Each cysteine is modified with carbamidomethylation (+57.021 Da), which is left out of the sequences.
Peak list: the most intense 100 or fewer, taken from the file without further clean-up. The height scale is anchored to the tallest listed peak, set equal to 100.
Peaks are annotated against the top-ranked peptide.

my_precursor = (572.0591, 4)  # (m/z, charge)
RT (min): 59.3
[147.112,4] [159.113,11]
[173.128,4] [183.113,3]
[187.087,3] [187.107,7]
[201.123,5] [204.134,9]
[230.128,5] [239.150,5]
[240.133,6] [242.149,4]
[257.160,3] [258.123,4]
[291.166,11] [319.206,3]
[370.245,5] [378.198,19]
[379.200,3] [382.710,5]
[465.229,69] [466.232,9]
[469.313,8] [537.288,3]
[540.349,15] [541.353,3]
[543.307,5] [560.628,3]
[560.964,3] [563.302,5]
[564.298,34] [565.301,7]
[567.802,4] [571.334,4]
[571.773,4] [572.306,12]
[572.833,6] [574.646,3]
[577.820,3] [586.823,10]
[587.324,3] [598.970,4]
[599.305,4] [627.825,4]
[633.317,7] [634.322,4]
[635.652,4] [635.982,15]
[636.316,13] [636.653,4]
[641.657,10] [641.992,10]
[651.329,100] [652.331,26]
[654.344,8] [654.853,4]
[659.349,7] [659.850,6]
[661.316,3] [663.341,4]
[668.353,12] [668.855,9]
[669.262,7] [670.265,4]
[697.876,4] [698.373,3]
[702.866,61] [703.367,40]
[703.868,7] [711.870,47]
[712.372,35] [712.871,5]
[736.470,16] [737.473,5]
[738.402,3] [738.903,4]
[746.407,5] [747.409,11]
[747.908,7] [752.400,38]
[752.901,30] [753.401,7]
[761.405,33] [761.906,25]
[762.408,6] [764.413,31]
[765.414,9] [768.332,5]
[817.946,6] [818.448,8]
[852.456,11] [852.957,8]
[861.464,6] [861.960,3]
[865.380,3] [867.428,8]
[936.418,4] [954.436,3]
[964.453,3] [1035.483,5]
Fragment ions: y1 at 147.11, y2 at 204.13, y3 at 291.17, y4 at 378.20, y5 at 465.23, y6 at 564.30, y7 at 651.33, y8 at 764.41, y8++ at 382.71, b2 at 257.16, b3 at 370.25, b4 at 469.31, b5 at 540.35, b6++ at 319.21, b7 at 736.47, b10++ at 543.31, b11++ at 586.82, b12++ at 668.35, b13++ at 711.87, b14++ at 761.41, b15++ at 817.95, b16++ at 861.46, b16+++ at 574.65, y2-NH3 at 187.11, y7-H2O at 633.32, y8-H2O at 746.41, b2-H2O at 239.15, b2-NH3 at 240.13, b11-H2O++ at 577.82, b12-H2O++ at 659.35, b13-H2O++ at 702.87, b14-H2O++ at 752.40, b16-H2O++ at 852.46, p-NH3++++ at 567.80, p+++ at 762.41, int(LS-CO) at 173.13, int(LS-H2O) at 183.11, int(LS) at 201.12, int(QI) at 242.15, y4 isotope at 379.20, y5 isotope at 466.23, b5 isotope at 541.35, y6 isotope at 565.30, b11++ isotope at 587.32, y7-H2O isotope at 634.32, y7 isotope at 652.33, b12-H2O++ isotope at 659.85, b12++ isotope at 668.86, b13-H2O++ isotope at 703.37, b13-H2O++ 2nd isotope at 703.87, b13++ isotope at 712.37, b13++ 2nd isotope at 712.87, b7 isotope at 737.47, b14-H2O++ isotope at 752.90, b14-H2O++ 2nd isotope at 753.40, b14++ isotope at 761.91, y8 isotope at 765.41, b15++ isotope at 818.45, b16-H2O++ isotope at 852.96, b16++ isotope at 861.96
Rank 1: KQIVAPVPHDSYSVLSVSSSGK (very high, 99%)
Precursor error: +0.4 ppm | Bonds covered: 18 of 21 | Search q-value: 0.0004 | Neutral mass: 2284.207 Da | Order taken from the database: K1-Q2, P8-D10

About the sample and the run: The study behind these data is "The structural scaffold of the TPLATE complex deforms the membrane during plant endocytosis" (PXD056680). Source organism: Arabidopsis thaliana. Purified TPLATE complex crosslinked with DSSO in solution, reduced, alkylated, Trypsin/LysC digested; nanoLC on 50 cm μPAC C18 column, Orbitrap Fusion Lumos data-dependent acquisition with stepped HCD. Protease: trypsin.